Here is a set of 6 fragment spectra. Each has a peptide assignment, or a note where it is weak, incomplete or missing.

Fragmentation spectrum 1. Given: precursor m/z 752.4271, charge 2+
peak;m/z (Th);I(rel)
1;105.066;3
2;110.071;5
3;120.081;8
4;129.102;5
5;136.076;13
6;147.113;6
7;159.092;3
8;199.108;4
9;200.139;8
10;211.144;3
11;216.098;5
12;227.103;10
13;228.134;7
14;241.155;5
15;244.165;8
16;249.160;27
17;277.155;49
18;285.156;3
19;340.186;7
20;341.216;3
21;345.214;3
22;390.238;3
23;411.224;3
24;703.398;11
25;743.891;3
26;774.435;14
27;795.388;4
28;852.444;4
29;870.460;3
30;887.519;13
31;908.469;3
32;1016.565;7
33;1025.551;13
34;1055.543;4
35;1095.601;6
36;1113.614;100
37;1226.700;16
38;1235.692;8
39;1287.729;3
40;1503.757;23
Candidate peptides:
#1 YLLPELAGTSLTPK picked at isotope +1, probability 0.99
Monoisotopic mass: 1501.8392 Da
Share of listed intensity explained: 73%
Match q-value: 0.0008
Measured neutral mass: 1502.840 Da (M+1 peak)
Assigned peaks:
129.102 → y1-H2O
136.076 → Imm-Y
147.113 → y1
199.108 → internal TP
211.144 → internal LP
227.103 → internal PE
244.165 → y2
249.160 → a2
277.155 → b2
340.186 → internal LPE
345.214 → y3
390.238 → b3
411.224 → internal PELA
703.398 → y7
774.435 → y8
887.519 → y9
1016.565 → y10
1095.601 → y11-H2O
1113.614 → y11
1226.700 → y12

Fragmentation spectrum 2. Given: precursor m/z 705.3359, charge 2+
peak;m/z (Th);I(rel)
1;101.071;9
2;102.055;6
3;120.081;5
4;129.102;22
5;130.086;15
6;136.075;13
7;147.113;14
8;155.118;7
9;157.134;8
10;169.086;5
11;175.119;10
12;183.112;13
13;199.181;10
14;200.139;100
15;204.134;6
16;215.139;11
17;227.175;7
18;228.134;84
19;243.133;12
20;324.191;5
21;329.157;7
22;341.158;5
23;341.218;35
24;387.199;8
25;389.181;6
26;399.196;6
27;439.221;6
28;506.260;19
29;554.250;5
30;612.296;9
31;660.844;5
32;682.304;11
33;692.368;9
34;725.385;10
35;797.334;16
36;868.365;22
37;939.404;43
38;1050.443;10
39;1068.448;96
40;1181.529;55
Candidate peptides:
#1 NLIEAADQDYEK picked at isotope +1, probability 0.99
Monoisotopic mass: 1407.6518 Da
Share of listed intensity explained: 82%
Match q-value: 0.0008
Measured neutral mass: 1408.657 Da (M+1 peak)
Assigned peaks:
101.071 → Imm-Q
102.055 → Imm-E
129.102 → y1-H2O
130.086 → y1-NH3
136.075 → Imm-Y
147.113 → y1
199.181 → internal LI-CO
200.139 → a2
215.139 → internal IE-CO
227.175 → internal LI
228.134 → b2
243.133 → internal IE
324.191 → b3-NH3
341.218 → b3
439.221 → y3
554.250 → y4
682.304 → y5
797.334 → y6
868.365 → y7
939.404 → y8
1050.443 → y9-H2O
1068.448 → y9
1181.529 → y10

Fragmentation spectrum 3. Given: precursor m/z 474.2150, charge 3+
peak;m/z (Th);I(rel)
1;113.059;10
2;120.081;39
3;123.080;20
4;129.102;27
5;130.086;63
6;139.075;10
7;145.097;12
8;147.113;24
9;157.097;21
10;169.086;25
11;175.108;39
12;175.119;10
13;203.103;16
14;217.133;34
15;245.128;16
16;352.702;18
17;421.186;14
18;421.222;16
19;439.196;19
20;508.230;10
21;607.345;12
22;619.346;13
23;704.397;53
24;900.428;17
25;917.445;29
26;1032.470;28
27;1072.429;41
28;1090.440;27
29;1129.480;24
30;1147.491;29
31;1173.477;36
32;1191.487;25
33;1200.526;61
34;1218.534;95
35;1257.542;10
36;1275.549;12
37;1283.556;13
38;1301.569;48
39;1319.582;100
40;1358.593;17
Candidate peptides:
#1 TTADDLFPLFDK plus a calcium ion in place of two protons (+37.947 Da), site not determined, probability 0.90
Measured neutral mass: 1419.623 Da
Assigned peaks:
120.081 → Imm-F
129.102 → y1-H2O
130.086 → y1-NH3
147.113 → y1
175.108 → a2
203.103 → b2
217.133 → internal FP-CO
245.128 → internal FP
508.230 → y8-NH3^2
619.346 → y5
1032.470 → y8
1129.480 → y9-H2O
1147.491 → y9
1200.526 → y10-H2O
1218.534 → y10
1301.569 → y11-H2O
1319.582 → y11

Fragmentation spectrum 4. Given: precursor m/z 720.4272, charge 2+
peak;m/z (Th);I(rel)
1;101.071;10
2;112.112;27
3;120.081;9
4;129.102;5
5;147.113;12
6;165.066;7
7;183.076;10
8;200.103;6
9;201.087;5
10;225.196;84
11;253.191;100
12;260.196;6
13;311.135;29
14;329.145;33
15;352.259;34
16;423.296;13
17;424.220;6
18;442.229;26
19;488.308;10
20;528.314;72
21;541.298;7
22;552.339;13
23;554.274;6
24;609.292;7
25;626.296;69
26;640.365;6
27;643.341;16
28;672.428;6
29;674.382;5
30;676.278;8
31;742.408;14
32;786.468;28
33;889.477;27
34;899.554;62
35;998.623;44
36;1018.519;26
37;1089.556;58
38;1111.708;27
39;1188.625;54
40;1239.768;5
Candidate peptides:
#1 [Acetyl]-ASQLVLNAIEVLK, probability 0.60
Measured neutral mass: 1438.840 Da
Assigned peaks:
101.071 → Imm-Q
129.102 → y1-H2O
147.113 → y1
183.076 → b2-H2O
201.087 → b2
260.196 → y2
311.135 → b3-H2O
329.145 → b3
424.220 → b4-H2O
442.229 → b4
488.308 → y4
541.298 → b5
672.428 → y6
786.468 → y7
899.554 → y8
998.623 → y9
1111.708 → y10
1239.768 → y11

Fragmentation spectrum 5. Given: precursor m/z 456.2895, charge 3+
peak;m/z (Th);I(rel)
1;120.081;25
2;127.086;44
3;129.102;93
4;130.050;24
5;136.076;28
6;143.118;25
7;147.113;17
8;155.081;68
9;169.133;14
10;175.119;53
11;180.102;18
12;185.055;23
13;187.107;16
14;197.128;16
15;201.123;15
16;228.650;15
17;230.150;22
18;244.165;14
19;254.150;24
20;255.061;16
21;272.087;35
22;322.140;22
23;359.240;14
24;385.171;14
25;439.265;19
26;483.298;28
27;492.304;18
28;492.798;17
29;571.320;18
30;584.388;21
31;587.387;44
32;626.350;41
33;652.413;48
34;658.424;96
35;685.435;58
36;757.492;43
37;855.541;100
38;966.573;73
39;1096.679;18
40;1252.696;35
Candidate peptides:
#1 QGRVKPIDVLIK picked at isotope +1, probability 0.35
#2 KRGITLNNLLPK, probability 0.15
Measured neutral mass: 1365.847 Da (M+1 peak)
Assigned peaks for the first candidate:
129.102 → y1-H2O
147.113 → y1
587.387 → y5

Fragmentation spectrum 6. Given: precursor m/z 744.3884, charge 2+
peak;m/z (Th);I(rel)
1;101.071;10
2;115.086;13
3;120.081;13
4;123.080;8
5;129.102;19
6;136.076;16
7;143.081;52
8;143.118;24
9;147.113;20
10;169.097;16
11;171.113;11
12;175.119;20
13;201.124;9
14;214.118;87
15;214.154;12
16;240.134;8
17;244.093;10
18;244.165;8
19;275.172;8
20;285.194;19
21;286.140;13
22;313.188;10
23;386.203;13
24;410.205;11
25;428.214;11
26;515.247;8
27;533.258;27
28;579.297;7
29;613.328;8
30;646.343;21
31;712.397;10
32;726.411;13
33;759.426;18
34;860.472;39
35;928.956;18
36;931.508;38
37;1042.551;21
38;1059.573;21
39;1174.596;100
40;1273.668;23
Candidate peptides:
#1 AAAVDQATLLEEQK picked at isotope +1, probability 0.90
Monoisotopic mass: 1485.7675 Da
Share of listed intensity explained: 81%
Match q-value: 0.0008
Measured neutral mass: 1486.762 Da (M+1 peak)
Assigned peaks:
101.071 → Imm-Q
115.086 → a2
129.102 → y1-H2O
143.081 → b2
143.118 → internal AV-CO
147.113 → y1
171.113 → internal AV
214.118 → b3
244.093 → internal DQ
275.172 → y2
285.194 → a4
286.140 → internal AVD
313.188 → b4
386.203 → y3-H2O
410.205 → b5-H2O
428.214 → b5
515.247 → y4-H2O
533.258 → y4
579.297 → y10-NH3^2
646.343 → y5
759.426 → y6
860.472 → y7
931.508 → y8
1042.551 → y9-NH3
1059.573 → y9
1174.596 → y10
1273.668 → y11

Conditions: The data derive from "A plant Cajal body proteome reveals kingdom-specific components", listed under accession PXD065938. Sample organism: Nicotiana benthamiana. Peptides were generated by digestion with trypsin. Charge deconvolution was applied to those fragments whose charge was readable.